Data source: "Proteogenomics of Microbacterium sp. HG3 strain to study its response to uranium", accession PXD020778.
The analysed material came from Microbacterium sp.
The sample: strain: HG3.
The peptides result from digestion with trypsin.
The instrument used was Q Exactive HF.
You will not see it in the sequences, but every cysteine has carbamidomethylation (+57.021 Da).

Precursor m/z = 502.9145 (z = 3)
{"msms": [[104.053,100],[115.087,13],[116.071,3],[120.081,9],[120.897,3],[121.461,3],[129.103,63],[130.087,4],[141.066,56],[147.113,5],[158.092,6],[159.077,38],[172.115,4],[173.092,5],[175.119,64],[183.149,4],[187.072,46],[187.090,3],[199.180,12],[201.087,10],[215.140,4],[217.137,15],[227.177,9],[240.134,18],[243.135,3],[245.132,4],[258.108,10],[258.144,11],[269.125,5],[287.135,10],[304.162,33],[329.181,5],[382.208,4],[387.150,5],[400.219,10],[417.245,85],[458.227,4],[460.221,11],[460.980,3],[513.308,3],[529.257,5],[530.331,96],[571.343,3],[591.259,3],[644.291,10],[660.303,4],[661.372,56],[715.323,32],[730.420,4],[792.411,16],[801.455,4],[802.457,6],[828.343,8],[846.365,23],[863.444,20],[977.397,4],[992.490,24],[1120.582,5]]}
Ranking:
* ADAEKEAMMLLER: 0.99
Calculated mass: 1505.7218 Da; Intensity explained: 79%; Backbone bonds with an ion: 11 of 12; From protein: Amino acid ABC transporter ATP-binding protein (NMQ05_06630, A0ACD4BBJ2); Neutral mass: 1505.722 Da
Peaks accounted for: 104.053 is Imm-M, 530.331 is y4, 417.245 is y3, 175.119 is y1, 661.372 is y5, 187.072 is b2, 159.077 is a2, 304.162 is y2, 715.323 is b7, 992.490 is y8, 846.365 is b8, 863.444 is y7, 240.134 is int EK-H2O, 792.411 is y6, 217.137 is int ML-CO, 199.180 is int LL-CO, 460.221 is int KEAM, 258.144 is int EK, 400.219 is y3-NH3, 201.087 is int AE, 287.135 is y2-NH3, 644.291 is b6, 258.108 is b3, 227.177 is int LL, 158.092 is y1-NH3, 173.092 is int AE-CO, 329.181 is int AEK, 1120.582 is y9, 387.150 is b4, 245.132 is int ML, 977.397 is b9, 458.227 is int AEKE, 215.140 is int LE-CO, 513.308 is y4-NH3, 243.135 is int LE